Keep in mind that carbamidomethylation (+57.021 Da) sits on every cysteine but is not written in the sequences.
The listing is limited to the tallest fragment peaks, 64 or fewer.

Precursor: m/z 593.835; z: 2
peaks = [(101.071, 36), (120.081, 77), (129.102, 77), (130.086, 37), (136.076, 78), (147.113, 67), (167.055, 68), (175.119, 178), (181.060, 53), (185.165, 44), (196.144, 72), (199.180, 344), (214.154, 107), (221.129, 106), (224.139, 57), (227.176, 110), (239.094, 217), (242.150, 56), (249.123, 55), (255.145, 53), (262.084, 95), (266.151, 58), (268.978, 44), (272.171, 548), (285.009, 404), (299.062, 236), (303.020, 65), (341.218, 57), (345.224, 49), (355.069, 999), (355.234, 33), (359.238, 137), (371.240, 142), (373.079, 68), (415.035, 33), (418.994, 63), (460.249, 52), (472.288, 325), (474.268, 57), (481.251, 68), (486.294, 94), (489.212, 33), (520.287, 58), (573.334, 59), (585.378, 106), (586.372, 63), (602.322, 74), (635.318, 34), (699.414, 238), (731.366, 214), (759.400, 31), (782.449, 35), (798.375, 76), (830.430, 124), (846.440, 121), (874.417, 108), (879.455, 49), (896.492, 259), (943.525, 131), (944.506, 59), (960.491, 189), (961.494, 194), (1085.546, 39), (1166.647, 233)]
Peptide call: LLNM[Oxidation]NLTVPR (confidence 0.99)
Formula: C51H91N15O15S | Bonds covered: 7 of 9 | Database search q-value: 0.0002 | Protein: AT13609p (Dmel\CG17005, Q9VLD1) | Location: 235-244 | Taxon: Drosophila melanogaster | Residues the ladder does not order: N5-L6
Matched peaks: y1+ at 175.119, a2+ at 199.180, b2+ at 227.176, y2-NH3+ at 255.145, y2+ at 272.171, b3+ at 341.218, y3+ at 371.240, y4+ at 472.288, int LNM[Oxidation]N at 489.212, y6+ at 699.414, y7-CH4SO+ at 782.449, y8-CH4SO+ at 896.492, y8+ at 960.491, y8+ M+1 at 961.494

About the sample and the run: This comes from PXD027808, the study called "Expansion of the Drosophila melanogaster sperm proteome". Source organism: Drosophila melanogaster. Recorded for this sample: strain: w1118; material: sperm from seminal vesicles; time: 7 days old; medium: cornmeal medium. Digestion was done with trypsin. Instrument for these spectra: Q Exactive.